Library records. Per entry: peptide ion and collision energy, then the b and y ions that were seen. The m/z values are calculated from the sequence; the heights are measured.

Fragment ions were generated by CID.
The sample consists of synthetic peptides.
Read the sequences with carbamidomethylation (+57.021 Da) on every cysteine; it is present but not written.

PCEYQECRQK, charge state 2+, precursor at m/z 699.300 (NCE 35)
258.09  13 b2
275.17  2 y2
360.68  1 y5^2
387.13  9 b3
431.27  7 y3
550.20  13 b4
562.22  7 b8^2
570.76  6 y8^2
591.30  29 y4
626.25  20 b9^2
650.77  100 y9^2
678.26  21 b5
720.35  23 y5
807.30  12 b6
848.40  17 y6
967.33  1 b7
1011.47  19 y7
1123.43  17 b8
1140.51  22 y8
1251.49  4 b9
1300.54  8 y9

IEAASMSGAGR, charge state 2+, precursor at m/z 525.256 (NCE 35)
175.12  4 y1
224.12  1 y5^2
232.14  4 y2
243.13  46 b2
303.18  5 y3
314.17  22 b3
333.16  1 y7^2
360.20  21 y4
368.67  2 y8^2
385.21  15 b4
404.19  6 y9^2
447.23  34 y5
468.71  7 y10^2
472.24  22 b5
578.27  22 y6
603.28  12 b6
665.30  46 y7
690.31  6 b7
736.34  27 y8
747.33  2 b8
807.38  100 y9
818.37  3 b9
875.39  3 b10
936.42  6 y10

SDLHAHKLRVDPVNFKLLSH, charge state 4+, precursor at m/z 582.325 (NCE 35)
203.07  2 b2
221.11  1 b6^3
227.11  3 b4^2
235.14  8 y4^2
243.11  14 y2
248.82  2 y6^3
263.80  1 b7^3
286.83  1 y7^3
299.19  5 y5^2
316.15  1 b3
331.16  2 b6^2
352.21  2 y9^3
353.53  1 b9^3
356.19  8 y3
390.55  3 y10^3
395.20  3 b7^2
423.57  4 y11^3
424.90  15 b11^3
429.75  10 y7^2
453.21  15 b4
457.25  11 b12^3
469.28  36 y4
479.28  17 y8^2
490.27  5 b13^3
513.30  14 y13^3
527.81  57 y9^2
528.29  37 b14^3
529.80  11 b9^2
556.00  20 y14^3
577.31  3 b15^3
585.32  1 y10^2
597.37  15 y5
601.68  18 y15^3
620.01  5 b16^3
625.36  55 y16^3
636.84  100 b11^2
657.70  17 b17^3
661.31  10 b6
671.05  35 y17^3
685.37  15 b12^2
695.40  18 b18^3
708.74  18 y18^3
712.90  10 y12^2
724.41  42 b19^3
734.90  31 b13^2
769.45  8 y13^2
789.40  6 b7
791.93  40 b14^2
833.49  9 y14^2
858.48  18 y7
865.46  32 b15^2
902.02  8 y15^2
902.48  8 b8
929.51  4 b16^2
937.54  3 y16^2
957.55  3 y8
986.05  1 b17^2
1006.07  1 y17^2
1042.59  1 b18^2
1054.60  6 y9
1062.61  1 y18^2
1086.11  1 b19^2
1157.65  1 b10
1169.63  1 y10
1268.70  1 y11
1272.68  3 b11

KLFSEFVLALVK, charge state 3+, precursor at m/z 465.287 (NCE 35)
147.11  2 y1
180.14  1 y3^2
215.65  1 y4^2
242.19  1 b2
246.18  7 y2
272.20  24 y5^2
303.17  3 b5^2
321.73  25 y6^2
359.27  19 y3
376.70  16 b6^2
389.25  4 b3
395.27  28 y7^2
426.24  56 b7^2
430.30  47 y4
476.29  2 b4
482.78  17 b8^2
503.30  1 y9^2
518.30  17 b9^2
543.39  100 y5
574.84  17 b10^2
576.84  2 y10^2
605.33  41 b5
624.37  12 b11^2
633.38  2 y11^2
642.45  37 y6
752.40  51 b6
789.52  8 y7
851.47  23 b7
964.55  1 b8
1035.59  1 b9
1148.67  1 b10

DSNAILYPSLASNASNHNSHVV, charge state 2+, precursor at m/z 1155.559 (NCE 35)
317.11  1 b3
354.21  1 y3
388.15  5 b4
441.25  1 y4
501.23  5 b5
555.29  2 y5
583.27  1 y11^2
614.31  8 b6
675.33  1 y13^2
692.35  3 y6
718.85  1 y14^2
767.37  9 y15^2
777.38  11 b7
806.39  2 y7
848.91  17 y16^2
874.43  1 b8
878.42  1 b17^2
893.42  6 y8
905.45  14 y17^2
935.44  1 b18^2
961.99  4 y18^2
964.46  4 y9
978.96  1 b19^2
997.51  5 y19^2
1047.49  10 b20^2
1054.53  2 y20^2
1074.55  3 b10
1078.50  4 y10
1097.02  25 b21^2
1098.05  21 y21^2
1145.58  1 b11
1165.53  6 y11
1232.62  1 b12
1236.57  14 y12
1346.66  1 b13
1349.66  4 y13
1417.70  7 b14
1436.69  4 y14
1504.73  1 b15
1533.74  100 y15
1618.77  1 b16
1696.80  24 y16
1755.83  1 b17
1809.89  9 y17
1869.87  1 b18
1922.97  1 y18
1956.90  1 b19
1994.01  1 y19

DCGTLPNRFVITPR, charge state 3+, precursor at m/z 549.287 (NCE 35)
175.12  1 y1
187.11  1 y3^2
272.17  1 y2
276.06  11 b2
293.19  1 y5^2
333.09  1 b3
373.22  3 y3
434.13  6 b4
444.77  1 y7^2
457.71  2 b8^2
486.30  15 y4
501.80  2 y8^2
531.25  5 b9^2
550.32  1 y9^2
580.78  8 b10^2
585.37  3 y5
606.86  22 y10^2
637.32  2 b11^2
644.27  1 b6
657.39  12 y11^2
685.90  100 y12^2
687.85  2 b12^2
732.44  4 y6
736.37  4 b13^2
758.31  1 b7
914.41  1 b8
1061.48  1 b9
1099.64  1 y9
1160.55  1 b10

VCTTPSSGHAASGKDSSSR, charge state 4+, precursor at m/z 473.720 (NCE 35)
175.10  6 y3^2
175.12  6 y1
218.61  1 y4^2
227.12  1 y6^3
246.12  1 y7^3
260.11  43 b2
262.15  5 y2
275.14  1 y8^3
276.12  1 y5^2
322.49  1 y10^3
340.17  1 y6^2
349.18  4 y3
361.15  5 b3
368.68  5 y7^2
387.19  3 y12^3
412.20  3 y8^2
416.20  4 y13^3
436.22  14 y4
445.21  10 y14^3
447.72  12 y9^2
447.88  12 b14^3
462.20  4 b4
483.24  11 y10^2
486.22  3 b15^3
499.72  3 b10^2
515.23  1 b16^3
535.24  3 b11^2
544.24  3 b17^3
551.24  17 y5
559.25  1 b5
573.25  1 b18^3
578.76  3 b12^2
580.28  10 y12^2
607.27  1 b13^2
623.79  23 y13^2
646.29  1 b6
667.31  25 y14^2
671.31  3 b14^2
679.34  2 y6
715.83  100 y15^2
728.83  1 b15^2
733.32  1 b7
736.36  2 y7
766.36  11 y16^2
772.34  1 b16^2
790.34  1 b8
815.86  1 b17^2
816.88  1 y17^2
823.39  2 y8
859.38  1 b18^2
894.43  1 y9
927.40  1 b9
965.46  1 y10
998.44  1 b10
1069.47  1 b11
1102.52  1 y11
1156.51  1 b12
1159.55  1 y12
1213.53  1 b13

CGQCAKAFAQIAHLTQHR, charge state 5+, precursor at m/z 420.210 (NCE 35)
147.42  2 y3^3
156.59  2 y2^2
175.12  10 y1
181.10  2 y4^3
218.06  3 b2
218.79  7 y5^3
264.48  8 y6^3
271.15  5 y4^2
288.16  8 y7^3
312.18  19 y2
325.85  12 y8^3
327.69  8 y5^2
346.12  8 b3
368.54  8 y9^3
388.66  17 b7^2
392.22  21 y10^3
396.22  76 y6^2
431.74  82 y7^2
440.24  12 y3
441.24  11 y11^3
462.20  35 b8^2
488.28  100 y8^2
497.72  37 b9^2
506.15  35 b4
507.62  18 y13^3
519.59  2 b14^3
531.30  7 y14^3
541.28  19 y4
552.31  16 y9^2
553.27  33 b15^3
561.74  46 b10^2
577.19  13 b5
584.64  5 y15^3
587.83  19 y10^2
595.96  6 b16^3
618.29  7 b11^2
627.33  1 y16^3
641.64  1 b17^3
646.34  1 y17^3
653.81  2 b12^2
654.37  16 y5
661.36  3 y11^2
696.88  1 y12^2
705.28  3 b6
722.33  1 b13^2
760.93  1 y13^2
776.32  4 b7
791.43  1 y6
796.44  1 y14^2
862.46  1 y7
893.43  1 b16^2
923.39  2 b8
994.42  2 b9
1122.48  1 b10

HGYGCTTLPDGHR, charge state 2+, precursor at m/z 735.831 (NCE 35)
312.18  6 y2
347.69  1 y6^2
358.15  9 b3
369.20  95 y3
389.15  2 b7^2
398.21  1 y7^2
415.17  5 b4
445.69  2 b8^2
484.23  7 y4
494.22  2 b9^2
557.26  7 y10^2
575.20  19 b5
580.25  7 b11^2
581.28  94 y5
638.79  17 y11^2
648.77  8 b12^2
667.30  63 y12^2
676.25  11 b6
694.36  31 y6
777.30  8 b7
795.41  16 y7
890.38  63 b8
896.46  24 y8
987.44  2 b9
1056.49  9 y9
1102.46  100 b10
1113.51  41 y10
1159.48  2 b11
1276.57  49 y11
1296.54  17 b12
1333.60  22 y12

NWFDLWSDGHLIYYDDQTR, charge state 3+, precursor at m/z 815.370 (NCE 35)
260.13  1 y4^2
276.17  1 y2
301.13  5 b2
399.17  1 y6^2
404.23  1 y3
448.20  3 b3
480.71  1 y7^2
519.25  2 y4
537.25  1 y8^2
563.22  2 b4
593.79  1 y9^2
629.77  3 b10^2
634.28  5 y5
662.32  1 y10^2
676.31  3 b5
686.31  10 b11^2
690.83  2 y11^2
742.85  12 b12^2
748.34  5 y12^2
791.86  16 y13^2
797.34  14 y6
824.38  1 b13^2
862.39  2 b6
884.90  20 y14^2
905.91  1 b14^2
941.44  8 y15^2
949.42  1 b7
960.41  25 y7
963.43  1 b15^2
998.96  26 y16^2
1020.94  1 b16^2
1064.45  3 b8
1072.49  100 y17^2
1073.49  32 y8
1084.97  1 b17^2
1121.47  1 b9
1135.49  1 b18^2
1165.53  1 y18^2
1186.57  1 y9
1258.53  1 b10
1323.63  1 y10
1371.61  2 b11
1380.65  1 y11
1484.70  1 b12
1495.68  1 y12
1582.71  1 y13
1647.76  1 b13

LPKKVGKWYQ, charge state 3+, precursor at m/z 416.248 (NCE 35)
147.08  4 y1
170.12  1 b3^2
211.14  4 b2
234.17  1 b4^2
283.70  3 b5^2
310.14  2 y2
312.22  1 b6^2
312.66  1 y4^2
339.24  1 b3
341.17  1 y5^2
376.26  2 b7^2
390.71  5 y6^2
454.75  3 y7^2
467.33  3 b4
469.30  7 b8^2
496.22  1 y3
518.80  16 y8^2
550.83  46 b9^2
566.40  2 b5
567.33  100 y9^2
623.42  1 b6
624.31  1 y4
681.34  5 y5
751.52  1 b7
780.40  3 y6
908.50  3 y7
937.60  1 b8
1036.59  1 y8

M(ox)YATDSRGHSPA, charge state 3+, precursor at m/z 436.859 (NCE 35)
187.11  8 y2
274.14  3 y3
311.11  6 b2
356.18  100 y7^2
382.14  5 b3
411.20  1 y4
413.69  5 y8^2
464.22  22 y9^2
468.22  1 y5
483.19  1 b4
499.74  18 y10^2
518.22  5 b9^2
561.74  9 b10^2
581.27  12 y11^2
598.22  27 b5
898.37  1 b8

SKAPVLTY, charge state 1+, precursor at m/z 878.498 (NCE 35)
283.13  1 y2
287.17  1 b3
384.22  1 b4
396.21  8 y3
483.29  16 b5
495.28  1 y4
592.33  100 y5
596.38  55 b6
663.37  40 y6
697.42  66 b7
791.47  1 y7